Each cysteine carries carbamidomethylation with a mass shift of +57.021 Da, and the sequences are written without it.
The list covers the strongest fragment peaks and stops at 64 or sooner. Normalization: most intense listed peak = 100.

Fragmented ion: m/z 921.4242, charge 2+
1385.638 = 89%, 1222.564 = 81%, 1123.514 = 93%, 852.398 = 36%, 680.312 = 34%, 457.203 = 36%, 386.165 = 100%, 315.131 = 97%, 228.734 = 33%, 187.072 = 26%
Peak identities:
680.31: y6
852.40: y8 +TA
1123.51: y11 +EAA
1222.56: y12 +V
1385.64: y13 +Y
187.07: b2 +DA
315.13: b3 +Q
386.17: b4 +A
457.20: b5 +A
Likeliest peptide: DAQAAYVEAATASETSEK
Certainty: 0.90
Competing matches: -
Modifications: none; Calculated monoisotopic mass: 1840.8327 Da; Mass error: +0.6 ppm; Bonds covered: 8 of 17; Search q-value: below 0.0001; From protein: TLDc domain-containing protein (CELE_Y39A3CL.4, A0A8S4QCF9); Residues: 398-415; Residues the ladder does not order: D1-A2, E8-A10, T11-A12, S13-K18

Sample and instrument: The sample was obtained from Caenorhabditis elegans. Experimental condition: material: whole animals, neuronal proteins labelled by TurboID; genotype: pan-neuronal pkc-1(A160E) gain of function; pan-neuronal TurboID; time: young adult; extract: streptavidin-enriched proteins, total peptides. Protein cleavage by trypsin. MS2 spectra: HCD, acquired on Q Exactive HF.